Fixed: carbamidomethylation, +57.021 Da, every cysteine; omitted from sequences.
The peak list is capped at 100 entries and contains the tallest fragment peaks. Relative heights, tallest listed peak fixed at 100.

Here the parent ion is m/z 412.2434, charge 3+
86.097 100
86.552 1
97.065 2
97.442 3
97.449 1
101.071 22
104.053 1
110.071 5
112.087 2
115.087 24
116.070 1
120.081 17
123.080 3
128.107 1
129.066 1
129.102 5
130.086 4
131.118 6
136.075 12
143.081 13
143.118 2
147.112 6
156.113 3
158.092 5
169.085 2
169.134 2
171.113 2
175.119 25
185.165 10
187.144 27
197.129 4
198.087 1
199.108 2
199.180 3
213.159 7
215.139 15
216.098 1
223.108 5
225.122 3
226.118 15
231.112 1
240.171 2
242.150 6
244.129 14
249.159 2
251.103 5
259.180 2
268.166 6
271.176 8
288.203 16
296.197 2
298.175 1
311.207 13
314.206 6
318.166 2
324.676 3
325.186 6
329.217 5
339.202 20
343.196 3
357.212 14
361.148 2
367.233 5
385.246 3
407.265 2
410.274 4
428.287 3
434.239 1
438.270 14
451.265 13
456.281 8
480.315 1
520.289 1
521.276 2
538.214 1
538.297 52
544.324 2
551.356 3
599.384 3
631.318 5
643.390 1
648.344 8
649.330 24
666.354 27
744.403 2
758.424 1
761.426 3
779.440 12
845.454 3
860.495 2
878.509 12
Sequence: AATIVIQSYLR (0.99)
Modified residues: none | Chemical formula: C56H95N15O16 | Calculated mass: 1233.7081 Da | Intensity explained: 80% | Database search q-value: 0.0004 | From protein: Unconventional myosin-Va (Myo5a, Q99104) | Residues: 839-849 | Taxon: Mus musculus | Measured neutral mass: 1233.708 Da | Stretches of unproven order: none
Assignments: 86.097 (Imm-L/I), 101.071 (Imm-Q), 112.087 (Imm-R-NH3), 115.087 (a2), 136.075 (Imm-Y), 143.081 (b2), 158.092 (y1-NH3), 175.119 (y1), 185.165 (internal IV-CO), 187.144 (internal TI-CO), 197.129 (internal TI-H2O), 198.087 (internal QS-H2O), 213.159 (internal IV), 215.139 (internal TI), 216.098 (internal QS), 223.108 (internal SY-CO), 226.118 (b3-H2O), 242.150 (internal IQ), 244.129 (b3), 251.103 (internal SY), 271.176 (y2-NH3), 288.203 (y2), 296.197 (internal TIV-H2O), 314.206 (internal TIV), 324.676 (y5-H2O^2), 329.217 (a4), 339.202 (b4-H2O), 357.212 (b4), 385.246 (internal ATIV), 428.287 (a5), 434.239 (y3-NH3), 438.270 (b5-H2O), 451.265 (y3), 456.281 (b5), 520.289 (y4-H2O), 521.276 (y4-NH3), 538.297 (y4), 551.356 (b6-H2O), 648.344 (y5-H2O), 649.330 (y5-NH3), 666.354 (y5), 761.426 (y6-H2O), 779.440 (y6), 860.495 (y7-H2O), 878.509 (y7)

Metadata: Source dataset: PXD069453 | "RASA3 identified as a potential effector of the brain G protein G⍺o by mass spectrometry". The specimen is from Mus musculus. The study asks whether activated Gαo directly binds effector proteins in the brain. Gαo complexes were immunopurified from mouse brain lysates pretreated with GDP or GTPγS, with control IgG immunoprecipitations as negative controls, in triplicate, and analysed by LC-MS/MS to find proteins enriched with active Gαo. The sample: material: whole brain lysate immunoprecipitate; treatment: control IgG IP; extract: gel plug in-gel tryptic digest. Cleavage enzyme: trypsin. Acquisition: HCD on Q Exactive Plus.